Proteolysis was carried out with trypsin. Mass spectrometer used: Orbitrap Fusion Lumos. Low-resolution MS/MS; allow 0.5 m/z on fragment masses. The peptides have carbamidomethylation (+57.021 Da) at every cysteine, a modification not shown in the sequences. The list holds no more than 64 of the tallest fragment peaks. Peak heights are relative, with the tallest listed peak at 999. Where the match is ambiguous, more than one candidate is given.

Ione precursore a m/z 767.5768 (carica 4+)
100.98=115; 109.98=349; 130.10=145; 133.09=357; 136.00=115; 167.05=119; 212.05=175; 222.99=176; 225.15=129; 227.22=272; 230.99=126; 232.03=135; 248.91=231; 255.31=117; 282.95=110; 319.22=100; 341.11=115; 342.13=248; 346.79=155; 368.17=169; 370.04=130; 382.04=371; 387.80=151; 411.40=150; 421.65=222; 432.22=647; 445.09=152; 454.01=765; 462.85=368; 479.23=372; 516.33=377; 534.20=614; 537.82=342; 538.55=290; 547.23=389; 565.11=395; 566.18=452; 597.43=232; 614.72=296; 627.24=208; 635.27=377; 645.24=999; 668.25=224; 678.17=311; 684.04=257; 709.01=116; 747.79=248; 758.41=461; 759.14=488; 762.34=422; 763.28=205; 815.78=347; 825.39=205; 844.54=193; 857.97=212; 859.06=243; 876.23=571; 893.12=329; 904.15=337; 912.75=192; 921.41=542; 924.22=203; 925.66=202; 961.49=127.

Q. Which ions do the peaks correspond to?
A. {"y3": 432.22, "y4": 547.23, "y6": 762.34, "y7": 876.23, "y13++": 815.78, "y15++": 893.12, "y16++": 921.41, "y16+++": 614.72, "y17+++": 668.25, "b4++": 248.91, "b8++": 462.85, "y1-NH3": 130.10, "b2-H2O": 212.05, "b3-NH3": 342.13, "a1": 100.98, "b3-H2O or b6++": 341.11, "y14++ or b16++": 844.54, "b8 or b17++": 924.22, "imm H": 109.98}

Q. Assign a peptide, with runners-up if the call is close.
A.
1. QTEHSPEDAACGPGHICSEQNTNDREK, probability 0.99

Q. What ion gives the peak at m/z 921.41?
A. At m/z 921.41: y16++, corresponding to the last 16 residues (GPGHICSEQNTNDREK), charge 2+.

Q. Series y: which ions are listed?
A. y3, y4, y6, y7, y13, y15, y16 and y17.

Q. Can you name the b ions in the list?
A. b4 and b8.

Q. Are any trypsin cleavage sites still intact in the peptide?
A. The chain stayed uncut after R25, which makes 1.